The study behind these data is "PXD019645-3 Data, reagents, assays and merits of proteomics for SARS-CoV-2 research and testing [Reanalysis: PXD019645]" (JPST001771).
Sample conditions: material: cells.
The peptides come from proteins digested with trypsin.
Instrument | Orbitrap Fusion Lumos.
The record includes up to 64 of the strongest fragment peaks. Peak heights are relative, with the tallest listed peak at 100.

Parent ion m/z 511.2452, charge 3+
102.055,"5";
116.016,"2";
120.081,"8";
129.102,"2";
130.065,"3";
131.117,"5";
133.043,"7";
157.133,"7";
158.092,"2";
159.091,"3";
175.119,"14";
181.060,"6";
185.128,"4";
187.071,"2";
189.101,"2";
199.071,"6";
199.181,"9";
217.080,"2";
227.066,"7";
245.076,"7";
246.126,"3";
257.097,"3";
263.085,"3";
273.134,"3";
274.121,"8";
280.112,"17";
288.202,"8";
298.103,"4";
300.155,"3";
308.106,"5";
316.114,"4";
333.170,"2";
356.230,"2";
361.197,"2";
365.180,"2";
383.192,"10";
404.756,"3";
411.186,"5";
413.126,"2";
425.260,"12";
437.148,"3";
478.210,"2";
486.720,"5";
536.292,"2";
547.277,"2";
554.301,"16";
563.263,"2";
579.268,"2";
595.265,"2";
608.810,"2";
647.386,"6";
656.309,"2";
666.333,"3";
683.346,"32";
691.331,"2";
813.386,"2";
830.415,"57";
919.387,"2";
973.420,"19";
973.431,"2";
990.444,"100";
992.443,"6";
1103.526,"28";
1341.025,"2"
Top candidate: EDALIC[Carbamidomethyl]FEEHIR [99%]
Chemical formula: C66H102N18O22S; Matched intensity: 80%; Backbone bonds with an ion: 10 of 11; Precursor neutral mass: 1530.714 Da
Explained peaks: 102.055: a1, 120.081: immonium F, 133.043: immonium C(cam), 157.133: int AL-CO, 158.092: y1-NH3, 175.119: y1, 185.128: int AL, 187.071: int DA, 217.080: a2, 227.066: b2-H2O, 245.076: b2, 246.126: int IC[Carbamidomethyl]-CO, 274.121: int IC[Carbamidomethyl], 280.112: int C[Carbamidomethyl]F-CO, 288.202: y2, 298.103: b3-H2O, 300.155: int DAL, 308.106: int C[Carbamidomethyl]F, 316.114: b3, 333.170: y5-H2O^2, 411.186: b4-H2O, 425.260: y3, 437.148: int C[Carbamidomethyl]FE, 486.720: y7-H2O^2, 536.292: y4-H2O, 554.301: y4, 608.810: y9^2, 683.346: y5, 813.386: y6-NH3, 830.415: y6, 973.420: y7-NH3, 990.444: y7, 1103.526: y8